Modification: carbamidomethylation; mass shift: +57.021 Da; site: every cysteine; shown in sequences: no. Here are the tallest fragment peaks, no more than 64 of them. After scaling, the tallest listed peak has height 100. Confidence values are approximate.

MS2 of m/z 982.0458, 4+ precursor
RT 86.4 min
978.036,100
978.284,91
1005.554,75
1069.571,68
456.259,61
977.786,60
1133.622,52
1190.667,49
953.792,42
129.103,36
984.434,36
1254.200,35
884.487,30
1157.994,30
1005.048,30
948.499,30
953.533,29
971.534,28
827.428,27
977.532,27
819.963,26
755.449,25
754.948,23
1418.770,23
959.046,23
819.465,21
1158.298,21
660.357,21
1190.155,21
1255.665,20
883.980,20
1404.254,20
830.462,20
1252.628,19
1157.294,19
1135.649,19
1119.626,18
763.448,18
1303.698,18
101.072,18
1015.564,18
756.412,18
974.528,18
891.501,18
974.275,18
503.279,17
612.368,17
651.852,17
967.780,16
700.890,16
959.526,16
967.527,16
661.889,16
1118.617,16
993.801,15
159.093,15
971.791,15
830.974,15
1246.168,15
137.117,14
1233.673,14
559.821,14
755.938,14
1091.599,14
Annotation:
m/z 612.37: y11++
m/z 661.89: y12++ +V
m/z 754.95: y13++ +W
m/z 819.47: y14++ +E
m/z 883.98: y15++ +E
m/z 948.50: y16++ +E
m/z 1005.05: y17++ +L
m/z 1069.57: y18++ +E
m/z 1133.62: y19++ +K
m/z 1190.16: y20++ +L
m/z 1254.20: y21++ +Q
m/z 1303.70: y22++ +V
m/z 1404.25: y24++ +NS
m/z 1157.29: y30+++
m/z 456.26: b4
m/z 763.45: b7 +PPL
m/z 891.50: b8 +Q
m/z 1005.55: b9 +N
m/z 503.28: b9++
m/z 1118.62: b10 +I
m/z 559.82: b10++
m/z 660.36: b12++ +NS
m/z 1418.77: b13 +V
m/z 830.46: b15++ +QL
m/z 959.05: b17++ +KE
m/z 1015.56: b18++ +L
m/z 651.85: b12-NH3++
m/z 700.89: b13-H2O++
m/z 977.53: precursor-H2O++++
m/z 977.79: precursor-NH3++++
m/z 101.07: Imm-Q
m/z 159.09: Imm-W
m/z 755.45: y13++ M+1
m/z 819.96: y14++ M+1
m/z 884.49: y15++ M+1
m/z 978.04: precursor-NH3++++ M+1
m/z 978.28: precursor-NH3++++ M+2
m/z 1119.63: b10 M+1
m/z 1190.67: y20++ M+1
Shortlist:
1) DALRPPLQNINSVQLKELEEEWVKLPTSAPRPTR, almost certain
Modifications: none | Precursor mass error: +8.1 ppm | Intensity explained: 70% | Protein's organism: Homo sapiens | Measured neutral mass: 3924.154 Da | Residues the ladder does not order: D1-R4, P5-L7, N11-S12, K24-R34

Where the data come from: Source organism: Homo sapiens. Conditions of this sample: extract: whole proteome; method: triplex SILAC (light/medium/heavy), basic reversed-phase fractionation, Q Exactive; silac mix: light DMSO, medium lenalidomide 1 uM, heavy lenalidomide 10 uM; fraction: 21. The protein sample was treated with trypsin for digestion. Fragment ions were generated by HCD.